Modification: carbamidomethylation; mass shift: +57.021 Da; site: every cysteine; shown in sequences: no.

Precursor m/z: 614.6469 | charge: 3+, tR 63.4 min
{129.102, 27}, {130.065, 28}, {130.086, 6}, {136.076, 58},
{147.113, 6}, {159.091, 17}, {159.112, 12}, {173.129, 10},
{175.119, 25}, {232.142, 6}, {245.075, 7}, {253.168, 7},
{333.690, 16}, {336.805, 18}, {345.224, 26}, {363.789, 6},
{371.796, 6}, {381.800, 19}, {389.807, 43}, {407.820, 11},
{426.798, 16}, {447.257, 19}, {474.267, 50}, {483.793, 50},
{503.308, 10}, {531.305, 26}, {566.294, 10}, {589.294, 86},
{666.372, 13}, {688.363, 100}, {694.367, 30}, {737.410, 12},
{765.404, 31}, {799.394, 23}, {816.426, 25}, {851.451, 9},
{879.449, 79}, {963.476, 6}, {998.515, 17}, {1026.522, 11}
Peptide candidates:
  IRNFYANFQVDEIGR (confident)
Precursor error: -1.7 ppm; Matched intensity: 67%; Bond coverage: 11 of 14; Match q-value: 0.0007
Ions assigned: 136.076 (imm. Y), 175.119 (y1), 232.142 (y2), 245.075 (internal DE), 253.168 (b2-NH3), 345.224 (y3), 474.267 (y4), 503.308 (a4), 531.305 (b4), 589.294 (y5), 666.372 (a5), 688.363 (y6), 694.367 (b5), 737.410 (a6), 765.404 (b6), 799.394 (y7-NH3), 816.426 (y7), 851.451 (a7), 879.449 (b7), 998.515 (a8), 1026.522 (b8)

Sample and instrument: Sample origin: Arabidopsis thaliana. Digestion protease: trypsin. Acquisition instrument: Q Exactive.